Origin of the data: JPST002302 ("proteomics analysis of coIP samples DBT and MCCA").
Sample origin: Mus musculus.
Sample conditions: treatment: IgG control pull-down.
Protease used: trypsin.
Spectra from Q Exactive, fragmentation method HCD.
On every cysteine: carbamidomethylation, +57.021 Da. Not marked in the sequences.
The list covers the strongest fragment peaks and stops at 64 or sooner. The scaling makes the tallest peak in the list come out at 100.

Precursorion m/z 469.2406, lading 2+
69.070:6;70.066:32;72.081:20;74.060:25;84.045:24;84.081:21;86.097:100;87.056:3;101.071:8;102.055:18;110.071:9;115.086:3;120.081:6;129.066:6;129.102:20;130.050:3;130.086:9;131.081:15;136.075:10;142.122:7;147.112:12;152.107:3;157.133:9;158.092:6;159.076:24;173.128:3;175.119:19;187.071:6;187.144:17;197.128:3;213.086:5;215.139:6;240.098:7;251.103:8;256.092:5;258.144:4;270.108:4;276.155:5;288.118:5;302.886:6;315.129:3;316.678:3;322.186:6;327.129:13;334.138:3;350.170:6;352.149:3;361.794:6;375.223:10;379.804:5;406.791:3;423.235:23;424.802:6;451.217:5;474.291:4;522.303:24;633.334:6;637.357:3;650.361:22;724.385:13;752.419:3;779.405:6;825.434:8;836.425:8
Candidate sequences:
1. TGEQVTFR (99%)
Modified residues: none; Formula: C40H64N12O14; Monoisotopic mass: 936.4665 Da; Precursor mass error: +0.2 ppm; Intensity explained: 40%; Precursor neutral mass: 936.467 Da
Annotation:
mz,ion
72.08,imm. V
74.06,a1
84.05,imm. E-H2O
101.07,imm. Q
102.06,imm. E
120.08,imm. F
131.08,a2
158.09,y1-NH3
159.08,b2
175.12,y1
270.11,b3-H2O
288.12,b3
315.13,GEQ internal
316.68,y5-H2O++
322.19,y2
423.24,y3
522.30,y4
633.33,y5-NH3
650.36,y5
779.41,y6
836.43,y7